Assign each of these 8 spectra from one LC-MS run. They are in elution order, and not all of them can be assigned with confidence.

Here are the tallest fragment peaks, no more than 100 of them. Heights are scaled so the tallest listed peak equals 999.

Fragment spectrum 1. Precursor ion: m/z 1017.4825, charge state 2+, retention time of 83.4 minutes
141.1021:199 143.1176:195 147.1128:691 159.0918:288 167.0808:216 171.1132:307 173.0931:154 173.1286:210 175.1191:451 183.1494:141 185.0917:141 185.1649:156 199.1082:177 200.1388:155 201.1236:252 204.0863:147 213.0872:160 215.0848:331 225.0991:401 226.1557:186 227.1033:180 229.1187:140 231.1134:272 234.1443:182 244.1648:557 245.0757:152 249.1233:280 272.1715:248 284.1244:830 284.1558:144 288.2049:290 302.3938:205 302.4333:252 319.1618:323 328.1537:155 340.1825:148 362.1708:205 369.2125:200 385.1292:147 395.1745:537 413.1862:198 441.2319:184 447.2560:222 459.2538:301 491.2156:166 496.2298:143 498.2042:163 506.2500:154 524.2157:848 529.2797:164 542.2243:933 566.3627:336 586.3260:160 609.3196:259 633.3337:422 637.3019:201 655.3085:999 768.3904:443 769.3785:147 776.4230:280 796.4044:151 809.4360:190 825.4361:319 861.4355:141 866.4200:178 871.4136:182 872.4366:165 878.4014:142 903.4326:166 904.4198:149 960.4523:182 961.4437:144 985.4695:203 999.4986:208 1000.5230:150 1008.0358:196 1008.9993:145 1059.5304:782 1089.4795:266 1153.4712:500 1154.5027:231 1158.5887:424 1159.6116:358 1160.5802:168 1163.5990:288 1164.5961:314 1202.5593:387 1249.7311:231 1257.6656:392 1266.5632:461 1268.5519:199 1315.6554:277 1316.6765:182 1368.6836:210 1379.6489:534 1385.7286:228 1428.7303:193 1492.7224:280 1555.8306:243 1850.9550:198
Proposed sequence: [+26.0157]-MGPTELLIEM[+15.9949]EDWKGDK (confidence 85%)
Modified residues: an acetaldehyde adduct on the N-terminus and oxidation on M10
Calculated monoisotopic mass: 2032.9486 Da
Cleavages seen: 10 of 16
Measured neutral mass: 2032.950 Da
Ion assignments: 147.1128 y1, 159.0918 immonium W, 215.0848 b2, 319.1618 y3, 395.1745 b4-H2O, 413.1862 b4, 441.2319 int. PTEL, 447.2560 y4, 524.2157 b5-H2O, 542.2243 b5, 633.3337 y5, 637.3019 b6-H2O, 655.3085 b6, 768.3904 b7, 878.4014 b15-NH3++, 1089.4795 y9-CH4SO, 1153.4712 y9, 1202.5593 y10-CH4SO, 1266.5632 y10, 1315.6554 y11-CH4SO, 1379.6489 y11, 1428.7303 y12-CH4SO, 1492.7224 y12

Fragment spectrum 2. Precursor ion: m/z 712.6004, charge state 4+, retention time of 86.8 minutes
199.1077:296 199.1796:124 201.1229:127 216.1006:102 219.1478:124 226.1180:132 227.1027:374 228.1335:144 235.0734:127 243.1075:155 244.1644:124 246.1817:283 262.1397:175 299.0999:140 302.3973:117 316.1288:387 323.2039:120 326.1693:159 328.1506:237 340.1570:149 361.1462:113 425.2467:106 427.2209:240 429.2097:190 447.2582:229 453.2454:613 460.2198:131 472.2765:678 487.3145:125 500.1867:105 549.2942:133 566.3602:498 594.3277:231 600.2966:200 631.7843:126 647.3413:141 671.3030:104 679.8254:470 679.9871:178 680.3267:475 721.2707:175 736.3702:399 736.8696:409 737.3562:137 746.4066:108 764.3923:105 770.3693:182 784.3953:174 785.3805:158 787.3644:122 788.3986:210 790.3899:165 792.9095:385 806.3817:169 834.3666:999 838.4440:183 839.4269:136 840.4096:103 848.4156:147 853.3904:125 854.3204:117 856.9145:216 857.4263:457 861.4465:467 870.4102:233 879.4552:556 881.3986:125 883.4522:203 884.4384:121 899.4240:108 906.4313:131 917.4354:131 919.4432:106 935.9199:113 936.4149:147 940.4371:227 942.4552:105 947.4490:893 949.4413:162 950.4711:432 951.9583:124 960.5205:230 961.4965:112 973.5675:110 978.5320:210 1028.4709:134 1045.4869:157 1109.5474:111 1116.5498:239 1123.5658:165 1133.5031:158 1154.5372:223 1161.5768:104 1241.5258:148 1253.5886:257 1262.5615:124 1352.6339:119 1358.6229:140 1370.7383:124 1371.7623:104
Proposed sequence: no confident match
Measured neutral mass: 2846.372 Da

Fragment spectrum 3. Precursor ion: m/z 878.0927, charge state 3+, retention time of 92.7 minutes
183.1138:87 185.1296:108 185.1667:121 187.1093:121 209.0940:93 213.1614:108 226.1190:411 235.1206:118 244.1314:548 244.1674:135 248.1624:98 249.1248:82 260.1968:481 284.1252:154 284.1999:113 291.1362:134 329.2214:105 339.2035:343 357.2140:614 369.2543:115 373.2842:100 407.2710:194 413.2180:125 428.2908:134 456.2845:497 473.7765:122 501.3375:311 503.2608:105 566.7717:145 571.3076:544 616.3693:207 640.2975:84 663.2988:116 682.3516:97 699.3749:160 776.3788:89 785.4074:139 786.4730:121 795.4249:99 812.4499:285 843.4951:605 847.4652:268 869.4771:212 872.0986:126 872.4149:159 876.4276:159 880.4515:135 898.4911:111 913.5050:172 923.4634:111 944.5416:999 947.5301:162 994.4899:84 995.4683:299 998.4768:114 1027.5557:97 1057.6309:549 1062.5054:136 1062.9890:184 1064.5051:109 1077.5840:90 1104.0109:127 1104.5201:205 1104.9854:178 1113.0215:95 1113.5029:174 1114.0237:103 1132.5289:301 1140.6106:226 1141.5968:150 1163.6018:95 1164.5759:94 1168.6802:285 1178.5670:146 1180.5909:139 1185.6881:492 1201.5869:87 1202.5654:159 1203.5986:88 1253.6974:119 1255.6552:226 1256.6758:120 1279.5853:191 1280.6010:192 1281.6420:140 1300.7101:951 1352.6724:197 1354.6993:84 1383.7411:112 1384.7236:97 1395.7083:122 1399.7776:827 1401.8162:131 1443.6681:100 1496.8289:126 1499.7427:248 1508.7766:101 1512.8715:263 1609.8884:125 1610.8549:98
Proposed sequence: LVRPEVD[-18.0106]VMC[+57.0215]TAFHDNEETFLK (confidence 25%); alternatively LVRPEVDVMC[+57.0215]T[-18.0106]AFHDNEETFLK (confidence 10%)
Measured neutral mass: 2631.256 Da
Ion assignments (best match): 185.1667 a2, 213.1614 b2, 260.1968 y2, 339.2035 b6-NH3++, 369.2543 b3, 407.2710 y3, 566.7717 y9++, 640.2975 y10++, 872.0986 precursor-H2O+++, 872.4149 precursor-NH3+++, 880.4515 y7, 995.4683 y8, 1062.9890 b18++, 1104.9854 b19-NH3++, 1113.5029 b19++, 1132.5289 y9, 1164.5759 b10-NH3, 1279.5853 y10

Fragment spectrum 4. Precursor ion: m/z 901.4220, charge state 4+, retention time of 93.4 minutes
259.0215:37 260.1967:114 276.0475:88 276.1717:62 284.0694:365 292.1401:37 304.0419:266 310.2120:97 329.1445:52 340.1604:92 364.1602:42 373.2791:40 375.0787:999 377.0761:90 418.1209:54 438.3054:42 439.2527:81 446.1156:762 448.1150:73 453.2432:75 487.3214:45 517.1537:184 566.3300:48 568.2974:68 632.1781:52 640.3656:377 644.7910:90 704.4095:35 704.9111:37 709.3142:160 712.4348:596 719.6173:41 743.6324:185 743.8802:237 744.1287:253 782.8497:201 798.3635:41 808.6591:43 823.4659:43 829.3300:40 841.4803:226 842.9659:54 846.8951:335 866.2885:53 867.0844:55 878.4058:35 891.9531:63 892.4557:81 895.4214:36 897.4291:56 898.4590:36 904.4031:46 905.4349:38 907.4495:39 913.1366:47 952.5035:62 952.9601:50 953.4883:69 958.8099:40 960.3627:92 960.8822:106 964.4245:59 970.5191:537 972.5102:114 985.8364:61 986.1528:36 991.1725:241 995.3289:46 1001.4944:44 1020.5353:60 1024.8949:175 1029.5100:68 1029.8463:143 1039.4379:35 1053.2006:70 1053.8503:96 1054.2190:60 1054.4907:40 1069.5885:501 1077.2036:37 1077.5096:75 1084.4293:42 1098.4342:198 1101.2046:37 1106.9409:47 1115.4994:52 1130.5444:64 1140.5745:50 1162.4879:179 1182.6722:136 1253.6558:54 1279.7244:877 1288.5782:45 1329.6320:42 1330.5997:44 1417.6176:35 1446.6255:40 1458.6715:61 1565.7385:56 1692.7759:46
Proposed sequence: C[+57.0215]C[+57.0215]AAADPHEC[+57.0215]YAKVFDEFKPLVEEPQNLIK plus an aluminium ion in place of three protons (+23.958 Da), site not determined (confidence 40%)
Measured neutral mass: 3601.659 Da
Ion assignments: 260.1967 y2, 310.2120 int. PLV, 340.1604 int. PQN, 364.1602 int. PHE, 373.2791 y3, 438.3054 int. KPLV, 439.2527 int. PLVE, 453.2432 int. PQNL, 487.3214 y4, 566.3300 int. PQNLI, 568.2974 int. PLVEE, 640.3656 y11++, 704.4095 y12++, 704.9111 y12++ 13C, 712.4348 y6, 823.4659 y7-H2O, 841.4803 y7, 952.5035 y8-H2O, 953.4883 y8-NH3, 960.3627 b16++, 964.4245 b24+++, 970.5191 y8, 1024.8949 b17++, 1039.4379 b26+++, 1069.5885 y9, 1098.4342 b18++, 1182.6722 y10, 1279.7244 y11

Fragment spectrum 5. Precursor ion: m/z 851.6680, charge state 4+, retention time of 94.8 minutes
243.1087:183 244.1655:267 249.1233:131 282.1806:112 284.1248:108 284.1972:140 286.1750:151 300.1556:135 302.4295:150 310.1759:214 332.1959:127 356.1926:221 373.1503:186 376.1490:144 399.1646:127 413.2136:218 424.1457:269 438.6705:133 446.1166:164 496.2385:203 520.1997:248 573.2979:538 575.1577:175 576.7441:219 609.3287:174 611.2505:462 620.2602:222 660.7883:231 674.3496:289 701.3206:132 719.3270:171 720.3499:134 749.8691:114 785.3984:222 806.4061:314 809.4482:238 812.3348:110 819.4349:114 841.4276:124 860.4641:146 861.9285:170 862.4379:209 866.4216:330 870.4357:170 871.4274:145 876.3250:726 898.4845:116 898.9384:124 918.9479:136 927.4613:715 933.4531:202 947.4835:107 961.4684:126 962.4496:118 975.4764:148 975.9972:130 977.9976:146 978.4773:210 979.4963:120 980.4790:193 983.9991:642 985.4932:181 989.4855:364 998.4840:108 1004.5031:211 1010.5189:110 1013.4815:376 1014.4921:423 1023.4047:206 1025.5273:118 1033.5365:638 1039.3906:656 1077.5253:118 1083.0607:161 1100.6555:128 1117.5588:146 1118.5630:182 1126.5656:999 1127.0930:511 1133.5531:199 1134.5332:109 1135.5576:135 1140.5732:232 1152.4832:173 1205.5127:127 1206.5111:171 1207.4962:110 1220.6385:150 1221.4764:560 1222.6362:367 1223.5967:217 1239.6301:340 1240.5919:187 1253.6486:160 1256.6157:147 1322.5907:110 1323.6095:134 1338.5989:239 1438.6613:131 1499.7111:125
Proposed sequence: RM[+15.9949]PC[+57.0215]AEDYLSVVLNQLC[+57.0215]VLHEK[+58.0055]TPVSDR (confidence 65%); alternatively RMP[+15.9949]C[+57.0215]AEDYLSVVLNQLC[+57.0215]VLHEK[+58.0055]TPVSDR (confidence 5%)
Measured neutral mass: 3402.643 Da
Ion assignments (best match): 243.1087 int. NQ, 286.1750 int. SVV, 356.1926 int. LNQ, 438.6705 b7++, 520.1997 b8++, 573.2979 y5, 576.7441 b9++, 611.2505 b10-H2O++, 620.2602 b10++, 660.7883 b11-H2O++, 674.3496 y6, 719.3270 b12++, 749.8691 y12++, 806.4061 y13++, 812.3348 b7-CH4SO, 861.9285 y14-NH3++, 862.4379 y14-NH3++ 13C, 870.4357 y14++, 876.3250 b7, 918.9479 y15-NH3++, 927.4613 y15++, 975.4764 y16-NH3++, 983.9991 y16++, 989.4855 y8, 1033.5365 y17++, 1039.3906 b8, 1083.0607 y18++, 1126.5656 y9, 1152.4832 b9, 1239.6301 y10, 1338.5989 b11

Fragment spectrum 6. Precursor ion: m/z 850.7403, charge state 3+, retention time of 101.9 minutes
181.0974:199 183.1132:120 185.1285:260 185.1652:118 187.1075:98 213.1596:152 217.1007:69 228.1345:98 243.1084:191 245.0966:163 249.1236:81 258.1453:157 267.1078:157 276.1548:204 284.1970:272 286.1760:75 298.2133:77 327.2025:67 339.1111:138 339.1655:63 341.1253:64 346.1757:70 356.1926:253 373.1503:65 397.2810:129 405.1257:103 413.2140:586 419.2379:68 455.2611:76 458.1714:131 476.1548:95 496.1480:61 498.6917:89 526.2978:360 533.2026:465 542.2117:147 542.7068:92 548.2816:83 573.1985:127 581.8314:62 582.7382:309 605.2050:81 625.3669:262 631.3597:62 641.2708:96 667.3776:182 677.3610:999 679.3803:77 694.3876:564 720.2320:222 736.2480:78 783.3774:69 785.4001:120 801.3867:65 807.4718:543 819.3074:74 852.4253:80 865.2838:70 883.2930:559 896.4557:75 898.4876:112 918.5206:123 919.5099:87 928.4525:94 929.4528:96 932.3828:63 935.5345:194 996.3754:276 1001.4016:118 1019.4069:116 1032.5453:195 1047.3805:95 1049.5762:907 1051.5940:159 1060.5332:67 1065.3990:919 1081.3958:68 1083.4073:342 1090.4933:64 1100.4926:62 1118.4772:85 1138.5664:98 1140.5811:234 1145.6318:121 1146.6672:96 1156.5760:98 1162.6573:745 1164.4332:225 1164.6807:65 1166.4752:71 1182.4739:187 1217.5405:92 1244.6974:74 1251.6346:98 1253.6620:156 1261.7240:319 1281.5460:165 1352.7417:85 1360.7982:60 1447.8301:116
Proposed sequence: no reliable match
Measured neutral mass: 2549.199 Da

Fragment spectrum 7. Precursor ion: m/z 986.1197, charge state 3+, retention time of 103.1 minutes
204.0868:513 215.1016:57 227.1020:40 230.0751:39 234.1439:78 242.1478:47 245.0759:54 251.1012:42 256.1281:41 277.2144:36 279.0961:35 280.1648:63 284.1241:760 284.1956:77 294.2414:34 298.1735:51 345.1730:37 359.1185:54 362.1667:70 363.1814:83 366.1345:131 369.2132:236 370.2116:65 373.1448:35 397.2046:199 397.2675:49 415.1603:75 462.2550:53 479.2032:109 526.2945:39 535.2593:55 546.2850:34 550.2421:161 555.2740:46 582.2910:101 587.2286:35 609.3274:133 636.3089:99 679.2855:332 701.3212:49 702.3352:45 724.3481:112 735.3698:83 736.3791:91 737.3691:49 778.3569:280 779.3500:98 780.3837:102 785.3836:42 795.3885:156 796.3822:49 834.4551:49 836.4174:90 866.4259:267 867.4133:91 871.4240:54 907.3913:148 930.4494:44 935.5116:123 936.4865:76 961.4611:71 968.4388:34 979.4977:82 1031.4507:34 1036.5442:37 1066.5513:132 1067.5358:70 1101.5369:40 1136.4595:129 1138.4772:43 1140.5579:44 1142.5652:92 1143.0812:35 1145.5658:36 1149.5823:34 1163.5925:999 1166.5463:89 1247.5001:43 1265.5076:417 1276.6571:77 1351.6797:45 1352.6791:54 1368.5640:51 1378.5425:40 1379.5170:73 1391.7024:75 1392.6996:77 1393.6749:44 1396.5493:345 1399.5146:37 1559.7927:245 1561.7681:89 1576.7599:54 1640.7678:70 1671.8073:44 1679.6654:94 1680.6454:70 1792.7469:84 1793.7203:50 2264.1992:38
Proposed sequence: S[-18.0106]HC[+57.0215]IAEVENDEMPADLPSLAADFVESK (confidence 30%); alternatively SHC[+57.0215]IAEVEND[-18.0106]EMPADLPSLAADFVESK (confidence 25%); alternatively SHC[+57.0215]IAE[-18.0106]VENDEMPADLPSLAADFVESK (confidence 20%); alternatively SHC[+57.0215]IAEVENDE[-18.0106]MPADLPSLAADFVESK (confidence 5%)
Measured neutral mass: 2955.337 Da
Ion assignments (best match): 234.1439 y2, 280.1648 int. LPS-H2O, 284.1241 int. PAD, 298.1735 int. LPS, 345.1730 y3-H2O, 359.1185 int. END, 363.1814 y3, 369.2132 int. PSLA, 397.2046 int. PADL, 415.1603 int. MPAD, 462.2550 y4, 555.2740 int. PSLAAD, 582.2910 y11++, 609.3274 y5, 724.3481 y6, 778.3569 y7-NH3, 779.3500 b7, 795.3885 y7, 866.4259 y8, 979.4977 y9, 1066.5513 y10, 1145.5658 y11-H2O, 1163.5925 y11, 1276.6571 y12, 1379.5170 b12-H2O, 1391.7024 y13, 1392.6996 y13 13C, 1559.7927 y15, 1680.6454 b15, 1793.7203 b16

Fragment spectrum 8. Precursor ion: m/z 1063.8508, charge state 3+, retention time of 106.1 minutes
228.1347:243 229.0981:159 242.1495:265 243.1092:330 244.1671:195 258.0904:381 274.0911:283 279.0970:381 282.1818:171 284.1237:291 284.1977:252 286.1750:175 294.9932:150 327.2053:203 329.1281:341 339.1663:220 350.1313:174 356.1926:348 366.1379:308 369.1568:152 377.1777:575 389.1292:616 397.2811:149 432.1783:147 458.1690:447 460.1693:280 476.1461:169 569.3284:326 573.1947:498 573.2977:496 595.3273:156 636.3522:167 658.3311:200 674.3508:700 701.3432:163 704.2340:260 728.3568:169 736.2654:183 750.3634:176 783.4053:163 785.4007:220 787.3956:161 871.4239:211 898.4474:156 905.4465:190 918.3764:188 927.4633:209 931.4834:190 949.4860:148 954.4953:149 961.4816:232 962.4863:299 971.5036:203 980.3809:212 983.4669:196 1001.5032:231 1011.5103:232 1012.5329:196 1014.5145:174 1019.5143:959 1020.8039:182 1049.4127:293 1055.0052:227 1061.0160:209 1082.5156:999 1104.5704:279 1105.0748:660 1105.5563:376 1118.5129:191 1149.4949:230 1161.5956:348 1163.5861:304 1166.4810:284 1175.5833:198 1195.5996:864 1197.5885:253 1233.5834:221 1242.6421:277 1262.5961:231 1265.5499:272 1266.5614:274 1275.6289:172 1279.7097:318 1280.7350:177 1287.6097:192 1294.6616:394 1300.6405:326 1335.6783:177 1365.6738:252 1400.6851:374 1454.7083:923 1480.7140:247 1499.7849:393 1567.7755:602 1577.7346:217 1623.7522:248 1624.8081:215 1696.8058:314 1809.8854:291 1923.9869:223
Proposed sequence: MPC[+57.0215]AEDYLSVVLNQLC[+57.0215]VLH[+15.9949]EKTPVSDR (confidence 35%)
Measured neutral mass: 3188.531 Da
Ion assignments: 229.0981 b2, 377.1777 y3, 389.1292 b3, 460.1693 b4, 573.2977 y5, 674.3508 y6, 704.2340 b6, 785.4007 y13++, 931.4834 y8, 954.4953 y16-NH3++, 980.3809 b8, 1012.5329 y17++, 1049.4127 b9-H2O, 1166.4810 b10, 1265.5499 b11, 1266.5614 b11 13C, 1365.6738 y23++

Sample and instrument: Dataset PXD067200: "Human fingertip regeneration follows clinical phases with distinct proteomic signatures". The biological source of the sample is Homo sapiens. Sample conditions: material: wound fluid; clinical group: fingertip amputation wound; treatment: silicone finger cap. Protease for the digest: trypsin. For these measurements the instrument was Q Exactive HF.